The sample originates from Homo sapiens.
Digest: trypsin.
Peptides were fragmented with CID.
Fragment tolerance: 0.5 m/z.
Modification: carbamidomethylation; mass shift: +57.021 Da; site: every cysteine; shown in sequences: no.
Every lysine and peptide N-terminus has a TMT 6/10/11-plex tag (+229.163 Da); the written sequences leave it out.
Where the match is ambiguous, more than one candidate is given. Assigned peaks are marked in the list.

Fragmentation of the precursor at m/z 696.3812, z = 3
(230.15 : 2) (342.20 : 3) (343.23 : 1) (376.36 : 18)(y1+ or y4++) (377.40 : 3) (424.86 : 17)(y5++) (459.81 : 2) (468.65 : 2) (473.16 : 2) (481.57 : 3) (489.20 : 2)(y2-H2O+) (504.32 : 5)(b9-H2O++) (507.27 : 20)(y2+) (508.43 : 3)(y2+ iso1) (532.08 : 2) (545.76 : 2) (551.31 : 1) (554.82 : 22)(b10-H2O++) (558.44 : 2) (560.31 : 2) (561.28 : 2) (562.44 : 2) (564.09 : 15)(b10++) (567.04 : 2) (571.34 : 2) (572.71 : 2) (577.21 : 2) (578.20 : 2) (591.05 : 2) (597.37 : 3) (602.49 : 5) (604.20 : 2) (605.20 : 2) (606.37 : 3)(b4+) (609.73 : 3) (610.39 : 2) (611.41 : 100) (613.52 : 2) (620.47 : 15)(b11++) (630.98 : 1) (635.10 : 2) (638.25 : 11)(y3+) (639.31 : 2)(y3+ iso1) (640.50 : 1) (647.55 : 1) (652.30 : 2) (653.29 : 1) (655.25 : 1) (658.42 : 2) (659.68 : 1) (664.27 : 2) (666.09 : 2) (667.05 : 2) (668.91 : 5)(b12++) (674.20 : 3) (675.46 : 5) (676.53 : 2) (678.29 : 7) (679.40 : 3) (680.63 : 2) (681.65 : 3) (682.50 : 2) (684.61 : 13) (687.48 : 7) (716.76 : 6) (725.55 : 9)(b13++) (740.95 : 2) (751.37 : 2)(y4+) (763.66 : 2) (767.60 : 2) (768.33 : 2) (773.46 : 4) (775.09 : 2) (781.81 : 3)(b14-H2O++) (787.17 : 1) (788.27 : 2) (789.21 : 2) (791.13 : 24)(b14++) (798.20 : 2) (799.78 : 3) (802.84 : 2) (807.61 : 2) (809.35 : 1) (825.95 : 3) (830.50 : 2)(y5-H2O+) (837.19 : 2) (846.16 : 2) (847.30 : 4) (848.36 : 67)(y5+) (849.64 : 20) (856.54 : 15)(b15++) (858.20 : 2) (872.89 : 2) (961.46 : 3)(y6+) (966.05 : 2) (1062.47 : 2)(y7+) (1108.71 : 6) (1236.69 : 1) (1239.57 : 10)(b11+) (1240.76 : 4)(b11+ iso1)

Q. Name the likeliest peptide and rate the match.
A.
  AFGTSSSSATLPLMMK 99%

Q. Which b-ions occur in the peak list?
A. b4, b10, b11, b12, b13, b14 and b15.

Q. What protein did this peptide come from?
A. Neutral amino acid transporter B(0) (SLC1A5, Q15758), residues 347 to 362.